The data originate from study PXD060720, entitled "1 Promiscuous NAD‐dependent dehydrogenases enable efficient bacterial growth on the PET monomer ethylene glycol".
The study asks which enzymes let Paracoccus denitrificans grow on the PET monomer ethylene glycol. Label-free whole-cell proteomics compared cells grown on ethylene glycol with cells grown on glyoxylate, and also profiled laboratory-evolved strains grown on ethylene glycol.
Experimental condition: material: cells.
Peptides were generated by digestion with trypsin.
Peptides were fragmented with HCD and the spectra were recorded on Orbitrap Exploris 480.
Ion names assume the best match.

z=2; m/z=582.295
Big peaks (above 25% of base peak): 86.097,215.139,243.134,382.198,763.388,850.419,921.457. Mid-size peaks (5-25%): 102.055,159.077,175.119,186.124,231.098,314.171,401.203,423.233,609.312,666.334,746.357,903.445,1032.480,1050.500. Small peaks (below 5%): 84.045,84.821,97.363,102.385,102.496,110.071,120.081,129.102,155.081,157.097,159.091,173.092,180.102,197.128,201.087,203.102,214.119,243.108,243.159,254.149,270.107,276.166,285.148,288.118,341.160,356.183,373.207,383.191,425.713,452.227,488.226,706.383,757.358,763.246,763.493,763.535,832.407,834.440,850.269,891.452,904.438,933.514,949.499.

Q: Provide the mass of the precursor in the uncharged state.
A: With 1.00728 as the proton mass, (m/z − 1.00728) × 2 = 1162.575 Da.

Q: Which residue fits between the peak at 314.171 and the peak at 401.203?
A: The observed gap, 87.032, agrees with the residue mass of serine (S), 87.032.

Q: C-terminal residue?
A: R, arginine.

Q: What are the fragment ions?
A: {"84.045": "imm. E-H2O", "86.097": "imm. L/I", "102.055": "imm. E", "120.081": "imm. F", "155.081": "internal PG", "159.077": "internal AS", "159.091": "imm. W", "173.092": "internal EA-CO", "175.119": "y1", "201.087": "internal EA", "215.139": "a2", "243.134": "b2", "270.107": "internal EAS-H2O", "276.166": "y2", "288.118": "internal EAS", "314.171": "b3", "341.160": "internal PGW", "373.207": "a4", "382.198": "y6++", "383.191": "b4-H2O", "401.203": "b4", "423.233": "y3", "425.713": "y7++", "452.227": "y8-H2O++", "488.226": "internal PGWF", "609.312": "y4", "666.334": "y5", "746.357": "y6-NH3", "763.388": "y6", "832.407": "y7-H2O", "850.419": "y7", "903.445": "y8-H2O", "904.438": "y8-NH3", "921.457": "y8", "1032.480": "y9-H2O", "1050.500": "y9"}

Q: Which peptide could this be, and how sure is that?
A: LEASPGWFTR (99%)

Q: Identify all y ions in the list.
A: y1, y2, y3, y4, y5, y6, y7, y8 and y9.